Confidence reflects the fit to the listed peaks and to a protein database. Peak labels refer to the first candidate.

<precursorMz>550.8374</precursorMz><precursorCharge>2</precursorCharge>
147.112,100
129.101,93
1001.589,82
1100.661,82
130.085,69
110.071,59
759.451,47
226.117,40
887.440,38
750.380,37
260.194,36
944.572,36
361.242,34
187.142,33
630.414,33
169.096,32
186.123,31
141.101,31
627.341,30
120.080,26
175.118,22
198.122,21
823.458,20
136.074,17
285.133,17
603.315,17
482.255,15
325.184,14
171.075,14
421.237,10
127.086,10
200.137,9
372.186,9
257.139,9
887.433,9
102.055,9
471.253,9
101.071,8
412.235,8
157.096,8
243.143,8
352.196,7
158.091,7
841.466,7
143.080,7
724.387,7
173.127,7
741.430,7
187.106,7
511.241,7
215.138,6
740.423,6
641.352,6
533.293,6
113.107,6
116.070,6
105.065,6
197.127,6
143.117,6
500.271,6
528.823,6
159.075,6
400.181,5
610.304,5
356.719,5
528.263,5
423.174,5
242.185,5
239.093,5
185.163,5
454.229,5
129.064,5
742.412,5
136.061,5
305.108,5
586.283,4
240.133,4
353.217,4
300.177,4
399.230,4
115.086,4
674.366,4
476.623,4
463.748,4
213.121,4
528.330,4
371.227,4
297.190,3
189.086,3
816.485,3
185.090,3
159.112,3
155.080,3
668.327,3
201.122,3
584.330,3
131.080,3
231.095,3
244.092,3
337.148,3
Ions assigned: y1 +K 147.112, y2 +I 260.194, y3 +T 361.242, y6 +GVI 630.414, y7 +E 759.451, y8 +K[Carbamidomethyl] 944.572, y9 +G 1001.589, b2 +VG 157.096, b4 +K[Carbamidomethyl]E 471.253, b6 +GV 627.341, b7 +I 740.423, b8 +T 841.466, b8 2+ 421.237, y1-NH3 130.085, y2-H2O 242.185, y7-H2O 2+ 371.227, b3-NH3 325.184, b4-NH3 454.229, b8-H2O 823.458, b8-H2O 2+ 412.235, a2 129.101, parent 1100.661, internal IT-CO 187.142, internal IT-H2O 197.127, internal IT 215.138, internal GK[Carbamidomethyl] 243.143, internal GK[Carbamidomethyl]E 372.186, E immonium 102.055
Leading candidate: VGK[Carbamidomethyl]EGVITIK, 75%
Precursor neutral mass: 1099.660 Da

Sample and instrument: Sample source (organism): Saccharomycopsis capsularis. Enzyme used for proteolysis: trypsin. Mass spectrometer: Q Exactive. Note that fragments of known charge are reported as if singly charged.